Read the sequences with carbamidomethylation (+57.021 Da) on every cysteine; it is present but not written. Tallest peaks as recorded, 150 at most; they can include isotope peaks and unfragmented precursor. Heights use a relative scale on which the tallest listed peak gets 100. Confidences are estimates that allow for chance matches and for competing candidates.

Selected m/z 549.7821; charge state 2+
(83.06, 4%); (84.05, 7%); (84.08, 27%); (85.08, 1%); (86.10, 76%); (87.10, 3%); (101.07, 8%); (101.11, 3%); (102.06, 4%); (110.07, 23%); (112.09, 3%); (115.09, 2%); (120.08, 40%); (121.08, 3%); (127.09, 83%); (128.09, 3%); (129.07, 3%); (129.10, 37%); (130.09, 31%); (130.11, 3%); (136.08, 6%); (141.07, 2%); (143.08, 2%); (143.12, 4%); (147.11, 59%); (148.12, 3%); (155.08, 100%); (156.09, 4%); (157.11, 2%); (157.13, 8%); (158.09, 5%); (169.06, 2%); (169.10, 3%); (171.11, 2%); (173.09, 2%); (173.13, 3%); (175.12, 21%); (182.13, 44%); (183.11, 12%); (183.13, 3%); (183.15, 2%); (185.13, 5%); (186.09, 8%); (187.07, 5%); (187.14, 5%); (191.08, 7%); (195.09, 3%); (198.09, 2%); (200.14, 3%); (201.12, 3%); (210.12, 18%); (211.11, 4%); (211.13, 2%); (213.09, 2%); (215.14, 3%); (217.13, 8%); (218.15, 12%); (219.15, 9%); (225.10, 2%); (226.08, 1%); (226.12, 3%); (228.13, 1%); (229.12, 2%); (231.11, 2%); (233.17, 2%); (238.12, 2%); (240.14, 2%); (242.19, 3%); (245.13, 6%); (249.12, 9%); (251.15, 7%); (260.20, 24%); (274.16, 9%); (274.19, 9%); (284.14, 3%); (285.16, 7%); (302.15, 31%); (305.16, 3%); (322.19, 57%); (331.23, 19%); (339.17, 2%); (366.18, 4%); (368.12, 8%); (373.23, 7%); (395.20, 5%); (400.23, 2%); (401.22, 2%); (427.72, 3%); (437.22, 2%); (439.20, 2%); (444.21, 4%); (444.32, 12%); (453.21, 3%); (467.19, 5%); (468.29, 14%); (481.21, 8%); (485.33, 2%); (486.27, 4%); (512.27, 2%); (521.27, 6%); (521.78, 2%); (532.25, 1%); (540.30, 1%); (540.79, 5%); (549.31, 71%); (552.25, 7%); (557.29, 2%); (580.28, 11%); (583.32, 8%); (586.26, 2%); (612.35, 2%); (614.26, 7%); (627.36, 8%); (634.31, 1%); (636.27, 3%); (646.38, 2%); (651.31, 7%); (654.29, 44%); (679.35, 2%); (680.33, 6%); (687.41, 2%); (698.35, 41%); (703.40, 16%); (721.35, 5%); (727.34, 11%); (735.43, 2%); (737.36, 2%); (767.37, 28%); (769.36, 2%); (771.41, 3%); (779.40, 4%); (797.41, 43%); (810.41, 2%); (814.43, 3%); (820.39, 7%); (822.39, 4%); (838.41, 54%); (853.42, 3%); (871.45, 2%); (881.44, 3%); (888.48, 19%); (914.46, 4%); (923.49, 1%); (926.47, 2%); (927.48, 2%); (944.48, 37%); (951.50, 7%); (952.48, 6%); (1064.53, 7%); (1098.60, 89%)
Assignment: GPFVDDHLAK
Match probability: 99%
Mods: none
Formula: C50H75N13O15
Share of listed intensity explained: 52%
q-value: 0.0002
Protein match: Small ribosomal subunit protein uS19 (rpsS, A0ABY3Z4J7)
Residues: 8-17
Species: Streptomyces rimosus
Order not fixed by the main ion series: G1-P2
Matched peaks:
ion	m/z
y1	147.11
y2	218.15
y3	331.23
y4	468.29
y5	583.32
y6	698.35
y7	797.41
y8	944.48
b2	155.08
b3	302.15
b4	401.22
y1-H2O	129.10
y1-NH3	130.09
y2-H2O	200.14
y2-NH3	201.12
y6-H2O	680.33
y7-H2O	779.40
y8-H2O	926.47
y9-H2O²⁺	512.27
b3-H2O	284.14
a2	127.09
a3	274.16
a4	373.23
internal LA-CO	157.13
internal LA	185.13
internal PF-CO	217.13
internal PF	245.13
internal HL	251.15
internal HLA	322.19
internal DHL	366.18
internal DDH	368.12
internal DHLA	437.22
internal VDDH	467.19
internal DDHL	481.21
Imm-K-NH3	84.08
Imm-L/I	86.10
Imm-K	101.11
Imm-H	110.07
Imm-F	120.08
Imm-K-NH3+i	85.08
Imm-L/I+i	87.10
Imm-F+i	121.08
a2+i	128.09
y1-H2O+i	130.11
y1+i	148.12
b2+i	156.09
y8-H2O+i	927.48

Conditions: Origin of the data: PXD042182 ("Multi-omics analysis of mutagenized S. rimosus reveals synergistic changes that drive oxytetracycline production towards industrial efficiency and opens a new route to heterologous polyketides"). The sample originates from Streptomyces rimosus subsp. rimosus. The sample was digested using trypsin. Mass spectrometer: Q Exactive HF. Fragments with a clear isotope pattern were recalculated as singly charged ions.